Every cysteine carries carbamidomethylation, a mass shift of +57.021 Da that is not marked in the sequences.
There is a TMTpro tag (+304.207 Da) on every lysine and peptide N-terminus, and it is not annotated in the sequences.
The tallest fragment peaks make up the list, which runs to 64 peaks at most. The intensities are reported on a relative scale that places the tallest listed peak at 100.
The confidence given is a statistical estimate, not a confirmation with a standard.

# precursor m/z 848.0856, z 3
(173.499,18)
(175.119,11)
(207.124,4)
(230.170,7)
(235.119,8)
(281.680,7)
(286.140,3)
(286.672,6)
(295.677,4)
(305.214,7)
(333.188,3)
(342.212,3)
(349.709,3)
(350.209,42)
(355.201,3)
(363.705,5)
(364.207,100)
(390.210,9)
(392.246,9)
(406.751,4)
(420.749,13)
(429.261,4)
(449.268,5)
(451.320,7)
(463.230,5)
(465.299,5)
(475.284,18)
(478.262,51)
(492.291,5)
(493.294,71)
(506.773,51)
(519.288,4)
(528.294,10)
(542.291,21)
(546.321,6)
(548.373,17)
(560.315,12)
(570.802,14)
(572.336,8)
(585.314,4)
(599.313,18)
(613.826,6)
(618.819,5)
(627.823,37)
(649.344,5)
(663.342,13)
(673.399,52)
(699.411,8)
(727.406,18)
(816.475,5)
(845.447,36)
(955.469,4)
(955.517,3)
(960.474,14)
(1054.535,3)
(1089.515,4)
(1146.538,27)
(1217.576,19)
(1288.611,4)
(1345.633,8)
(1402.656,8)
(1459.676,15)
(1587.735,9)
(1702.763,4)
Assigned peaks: 175.119 (y1); 333.188 (y3); 390.210 (y4); 560.315 (y6); 673.399 (y7); 845.447 (y9); 960.474 (y10); 1089.515 (y11); 1146.538 (y12); 1217.576 (y13); 1288.611 (y14); 1345.633 (y15); 1402.656 (y16); 1459.676 (y17); 1587.735 (y19); 1702.763 (y20); 392.246 (b1); 493.294 (b2); 727.406 (b4); 364.207 (b4²⁺); 420.749 (b5²⁺); 955.517 (b6); 478.262 (b6²⁺); 506.773 (b7²⁺); 542.291 (b8²⁺); 570.802 (b9²⁺); 599.313 (b10²⁺); 627.823 (b11²⁺); 663.342 (b12²⁺); 475.284 (b2-H2O); 572.336 (b3-H2O); 355.201 (b4-H2O²⁺); 618.819 (b11-H2O²⁺); 465.299 (a2); 699.411 (a4); 207.124 (int PH-CO); 235.119 (int PH); 286.140 (int LDG); 463.230 (int PHLD); 305.214 (whole tag)
Likeliest peptide: STPHLDGAGGGAAGEDGDLGLGSAR
Probability: 0.99
Mods: only the fixed ones | Chemical formula: C98[13C]7H169N31[15N]2O40 | Bonds covered: 20 of 24 | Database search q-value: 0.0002 | Protein: Leucine-rich repeat and fibronectin type III domain-containing protein 1 (Lrfn1, P0C7J6) | Order not fixed by the main ion series: P3-H4, G17-D18, G20-L21, S23-A24

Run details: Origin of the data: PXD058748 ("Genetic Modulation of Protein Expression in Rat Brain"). Sample from Rattus norvegicus. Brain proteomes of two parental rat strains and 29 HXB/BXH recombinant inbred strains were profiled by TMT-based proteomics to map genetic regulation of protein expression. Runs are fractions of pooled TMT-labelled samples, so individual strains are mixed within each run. The sample: material: whole brain. The proteins were cleaved with trypsin. Note that the data were acquired on Orbitrap Fusion with HCD fragmentation.